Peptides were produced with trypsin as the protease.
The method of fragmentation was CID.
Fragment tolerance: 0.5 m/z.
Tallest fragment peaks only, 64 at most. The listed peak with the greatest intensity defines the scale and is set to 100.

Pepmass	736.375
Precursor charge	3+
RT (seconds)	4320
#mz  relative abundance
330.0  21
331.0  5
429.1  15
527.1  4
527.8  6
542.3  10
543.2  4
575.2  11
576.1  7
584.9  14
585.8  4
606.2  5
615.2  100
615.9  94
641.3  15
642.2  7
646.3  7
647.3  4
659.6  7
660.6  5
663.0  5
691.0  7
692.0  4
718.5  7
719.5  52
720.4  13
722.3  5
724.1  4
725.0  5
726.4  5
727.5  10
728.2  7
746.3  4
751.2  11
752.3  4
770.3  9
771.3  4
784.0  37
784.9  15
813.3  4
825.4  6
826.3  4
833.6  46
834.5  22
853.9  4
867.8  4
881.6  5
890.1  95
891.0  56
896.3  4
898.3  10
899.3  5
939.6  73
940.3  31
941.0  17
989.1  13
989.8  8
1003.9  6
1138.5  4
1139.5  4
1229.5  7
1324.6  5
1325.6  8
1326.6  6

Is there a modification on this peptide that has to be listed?
No, none.

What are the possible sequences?
DDVVLVEGVLDSAKEEYAQK
Est. probability: 0.99
Competing matches: none close

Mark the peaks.
330.0 b3
429.1 b4
542.3 b5
543.2 b5 13C
584.9 y10²⁺
641.3 b6 or y11²⁺
691.0 y12²⁺
719.5 y13²⁺
770.3 b7
771.3 b7 13C
784.0 y14²⁺
833.6 y15²⁺
890.1 y16²⁺
939.6 y17²⁺
989.1 y18²⁺

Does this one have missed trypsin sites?
Missed cleavages: 1; C-terminal to K14.